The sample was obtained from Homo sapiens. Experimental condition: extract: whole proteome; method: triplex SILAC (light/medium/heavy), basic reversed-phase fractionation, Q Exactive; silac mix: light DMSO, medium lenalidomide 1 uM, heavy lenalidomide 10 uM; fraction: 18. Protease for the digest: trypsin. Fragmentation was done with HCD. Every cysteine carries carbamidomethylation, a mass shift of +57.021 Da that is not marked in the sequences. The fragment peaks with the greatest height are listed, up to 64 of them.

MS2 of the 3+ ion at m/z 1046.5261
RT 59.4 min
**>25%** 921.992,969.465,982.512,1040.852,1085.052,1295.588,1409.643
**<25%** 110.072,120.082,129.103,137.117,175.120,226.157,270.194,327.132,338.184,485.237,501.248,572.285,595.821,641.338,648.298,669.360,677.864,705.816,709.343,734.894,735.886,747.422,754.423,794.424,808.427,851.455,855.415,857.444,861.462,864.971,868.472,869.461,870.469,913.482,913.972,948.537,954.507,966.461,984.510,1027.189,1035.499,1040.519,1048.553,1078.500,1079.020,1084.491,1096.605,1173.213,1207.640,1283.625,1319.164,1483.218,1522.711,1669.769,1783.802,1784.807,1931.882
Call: IRQNEINNPKFNFLNPNDPYHAYYR (99%)
Modified residues: none; Matched intensity: 80%; Bonds covered: 18 of 24; Organism: Homo sapiens; Order not shown by the fragments: I1-R2, Q3-E5, P9-K10, P16-N17, P19-Y20
Fragment assignments: 110.072 -> imm. H, 120.082 -> imm. F, 175.120 -> y1, 226.157 -> int PK, 270.194 -> b2, 327.132 -> int PND, 338.184 -> y2, 485.237 -> y7^2, 501.248 -> y3, 572.285 -> y4, 595.821 -> b10-17^2, 641.338 -> b5, 648.298 -> y10^2, 669.360 -> b11-17^2, 677.864 -> b11^2, 709.343 -> y5, 734.894 -> b12^2, 747.422 -> int PKFNFL, 754.423 -> b6, 808.427 -> b13^2, 851.455 -> b7-17, 864.971 -> b14^2, 868.472 -> b7, 913.482 -> b15-17^2, 921.992 -> b15^2, 969.465 -> y7, 982.512 -> b8, 1040.519 -> p-18^3, 1040.852 -> p-17^3, 1084.491 -> y8, 1085.052 -> b18^2, 1207.640 -> b10, 1283.625 -> b21^2, 1295.588 -> y10, 1319.164 -> b22^2, 1409.643 -> y11, 1522.711 -> y12, 1669.769 -> y13, 1783.802 -> y14, 1784.807 -> y14+i